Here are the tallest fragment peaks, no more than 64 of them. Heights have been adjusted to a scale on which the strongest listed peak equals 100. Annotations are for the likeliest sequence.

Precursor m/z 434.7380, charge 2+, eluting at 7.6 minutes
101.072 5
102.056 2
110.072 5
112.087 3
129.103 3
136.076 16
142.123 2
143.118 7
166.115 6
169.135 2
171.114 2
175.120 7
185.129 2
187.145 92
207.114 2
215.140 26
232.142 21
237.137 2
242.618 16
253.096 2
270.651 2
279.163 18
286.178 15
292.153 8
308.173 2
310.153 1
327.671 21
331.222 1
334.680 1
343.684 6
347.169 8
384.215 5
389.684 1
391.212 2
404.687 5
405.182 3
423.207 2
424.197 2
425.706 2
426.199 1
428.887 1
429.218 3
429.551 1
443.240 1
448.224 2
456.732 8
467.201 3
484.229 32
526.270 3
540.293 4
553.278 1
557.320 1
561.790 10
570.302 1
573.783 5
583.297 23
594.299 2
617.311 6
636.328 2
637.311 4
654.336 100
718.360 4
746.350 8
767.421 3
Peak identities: 175.120: y1 +R, 232.142: y2 +G, 347.169: y3 +D, 484.229: y4 +H, 242.618: y4++, 583.297: y5 +V, 292.153: y5++, 654.336: y6 +A, 327.671: y6++, 767.421: y7 +L, 384.215: y7++, 215.140: b2 +TL, 286.178: b3 +A, 467.201: y4-NH3, 636.328: y6-H2O, 637.311: y6-NH3, 187.145: a2, 143.118: AV-CO internal, 171.114: AV internal, 185.129: LA internal, 237.137: VH internal, 253.096: HD internal, 308.173: AVH internal, 110.072: immonium H, 112.087: immonium R-NH3
Proposed peptides:
1. TLAVHDGR | 50%
2. TIAVHDGR | 50%
These differ only by I and L, which have the same mass.
Observed mass: 867.461 Da

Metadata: Sample origin: Desulfofundulus sp. TPOSR. Experimental condition: strain: TPOSR (DSM 110707); genome: GCF_011393055.1; material: cells; treatment: methanol (20 mM) as electron donor; time: mid-exponential phase. The sample was digested using trypsin. MS instrument: Orbitrap Exploris 480 | fragmentation: HCD.